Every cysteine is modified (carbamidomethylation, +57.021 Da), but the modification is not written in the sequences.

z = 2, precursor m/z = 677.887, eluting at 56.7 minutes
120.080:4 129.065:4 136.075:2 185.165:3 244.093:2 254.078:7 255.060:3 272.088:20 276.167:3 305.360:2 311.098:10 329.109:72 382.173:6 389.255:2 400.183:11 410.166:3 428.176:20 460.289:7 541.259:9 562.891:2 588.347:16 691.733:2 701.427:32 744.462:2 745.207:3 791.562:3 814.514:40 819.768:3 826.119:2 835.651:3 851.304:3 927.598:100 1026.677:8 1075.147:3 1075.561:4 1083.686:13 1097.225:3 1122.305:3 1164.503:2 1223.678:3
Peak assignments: 276.167 -> y_2 | 389.255 -> y_3 | 460.289 -> y_4 | 588.347 -> y_5 | 701.427 -> y_6 | 814.514 -> y_7 | 927.598 -> y_8 | 1026.677 -> y_9 | 1083.686 -> y_10 | 272.088 -> b_2 | 329.109 -> b_3 | 428.176 -> b_4 | 541.259 -> b_5 | 254.078 -> b_2-H2O | 255.060 -> b_2-NH3 | 311.098 -> b_3-H2O | 410.166 -> b_4-H2O | 129.065 -> a_1 | 244.093 -> a_2 | 400.183 -> a_4
Top hit: [+42.0106]-NDGVLLLQALTR
Estimated probability: 99%
Modifications: acetylation on the N-terminus | Formula: C59H103N17O19 | Explained intensity: 87% | Protein: General vesicular transport factor p115 (USO1, O60763) | Position in protein: 184-195 | Order not fixed by the main ion series: N1-D2, T11-R12

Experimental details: The sample was prepared from Homo sapiens. Proteolytic enzyme: trypsin. Fragmentation mode: HCD.